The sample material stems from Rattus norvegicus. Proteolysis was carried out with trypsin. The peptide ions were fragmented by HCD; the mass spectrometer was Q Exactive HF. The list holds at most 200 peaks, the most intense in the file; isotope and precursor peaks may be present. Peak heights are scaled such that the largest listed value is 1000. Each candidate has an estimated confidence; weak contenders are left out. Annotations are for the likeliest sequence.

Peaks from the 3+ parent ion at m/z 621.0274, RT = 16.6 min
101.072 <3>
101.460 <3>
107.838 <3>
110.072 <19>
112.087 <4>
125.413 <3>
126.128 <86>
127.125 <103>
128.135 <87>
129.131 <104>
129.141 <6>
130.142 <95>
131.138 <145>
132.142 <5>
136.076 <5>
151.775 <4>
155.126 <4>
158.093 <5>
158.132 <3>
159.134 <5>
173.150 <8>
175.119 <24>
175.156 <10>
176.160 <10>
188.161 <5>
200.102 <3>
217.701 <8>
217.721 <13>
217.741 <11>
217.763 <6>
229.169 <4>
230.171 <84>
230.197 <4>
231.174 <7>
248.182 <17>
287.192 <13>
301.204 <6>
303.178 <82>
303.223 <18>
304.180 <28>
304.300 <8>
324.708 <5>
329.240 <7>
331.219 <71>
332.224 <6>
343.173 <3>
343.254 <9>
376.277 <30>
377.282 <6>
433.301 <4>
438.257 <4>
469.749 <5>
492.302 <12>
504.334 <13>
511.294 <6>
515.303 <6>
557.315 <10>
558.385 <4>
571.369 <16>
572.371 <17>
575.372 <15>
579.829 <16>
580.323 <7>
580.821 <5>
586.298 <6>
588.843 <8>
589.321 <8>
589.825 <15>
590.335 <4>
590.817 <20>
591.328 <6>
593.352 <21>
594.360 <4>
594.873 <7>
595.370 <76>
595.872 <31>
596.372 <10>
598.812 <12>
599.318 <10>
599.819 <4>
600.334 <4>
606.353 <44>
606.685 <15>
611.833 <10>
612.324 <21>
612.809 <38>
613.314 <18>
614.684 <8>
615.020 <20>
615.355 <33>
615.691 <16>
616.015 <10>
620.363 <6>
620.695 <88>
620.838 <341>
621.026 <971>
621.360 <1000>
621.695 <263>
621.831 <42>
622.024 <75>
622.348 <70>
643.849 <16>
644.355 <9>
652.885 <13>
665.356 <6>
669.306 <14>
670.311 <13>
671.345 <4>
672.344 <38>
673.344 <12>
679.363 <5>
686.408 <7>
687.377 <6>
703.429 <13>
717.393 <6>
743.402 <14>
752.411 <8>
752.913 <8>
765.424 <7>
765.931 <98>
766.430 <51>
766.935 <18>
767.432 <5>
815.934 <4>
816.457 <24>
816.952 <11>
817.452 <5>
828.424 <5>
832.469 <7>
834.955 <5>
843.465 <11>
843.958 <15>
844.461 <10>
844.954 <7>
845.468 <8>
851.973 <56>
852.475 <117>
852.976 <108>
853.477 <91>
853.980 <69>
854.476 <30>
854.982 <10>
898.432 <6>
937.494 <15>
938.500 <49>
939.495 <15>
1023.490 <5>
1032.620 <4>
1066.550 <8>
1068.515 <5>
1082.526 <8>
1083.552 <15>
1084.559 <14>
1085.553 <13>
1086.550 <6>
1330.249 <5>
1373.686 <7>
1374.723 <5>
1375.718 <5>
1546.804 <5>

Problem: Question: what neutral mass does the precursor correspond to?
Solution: In daltons, 1860.060, from (m/z − 1.00728) × 3.

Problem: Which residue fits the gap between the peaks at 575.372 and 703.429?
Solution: A residue mass of 128.059, that of glutamine (Q), matches the observed gap of 128.057.

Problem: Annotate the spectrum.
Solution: 376.277: y1 +K[+229.1629], 504.334: y2 +Q, 575.372: y3 +A, 703.429: y4 +Q, 832.469: y5 +E, 595.370: y6++ +K[+229.1629], 652.885: y7++ +D, 717.393: y8++ +E, 765.931: y9++ +P, 331.219: b1 +[+229.1629]-T, 557.315: b3 +PE, 672.344: b4 +D, 515.303: b5++ +K[+229.1629], 579.829: b6++ +E, 643.849: b7++ +Q, 679.363: b8++ +A, 743.402: b9++ +Q, 686.408: y4-NH3, 303.223: a1, 615.020: precursor-H2O+++, 615.355: precursor-NH3+++, 621.026: precursor+++, 101.072: imm. Q, 230.171: intact tag, 126.128: tag reporter, 127.125: tag reporter, 128.135: tag reporter, 129.131: tag reporter, 129.141: tag reporter, 130.142: tag reporter, 131.138: tag reporter, 132.142: tag reporter iso1, 231.174: intact tag iso1, 332.224: b1 iso1, 377.282: y1 iso1, 595.872: y6++ iso1, 596.372: y6++ iso2, 615.691: precursor-NH3+++ iso1, 621.360: precursor+++ iso1, 621.695: precursor+++ iso2, 622.024: precursor+++ iso3, 644.355: b7++ iso1, 673.344: b4 iso1, 766.430: y9++ iso1, 766.935: y9++ iso2, 767.432: y9++ iso3

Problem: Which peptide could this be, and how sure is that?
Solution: {"[+229.1629]-TPEDK[+229.1629]EQAQK[+229.1629]": "99%"}

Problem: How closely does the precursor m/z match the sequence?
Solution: m/z calculated: 621.0260. Resulting error: +2.3 ppm.

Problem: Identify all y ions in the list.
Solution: y1, y2, y3, y4, y5, y6, y7, y8 and y9.

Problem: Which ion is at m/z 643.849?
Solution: Peak at m/z 643.849, assigned b7++: the first 7 residues (TPEDKEQ), charge 2+.

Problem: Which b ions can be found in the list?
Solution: b1, b3, b4, b5, b6, b7, b8 and b9.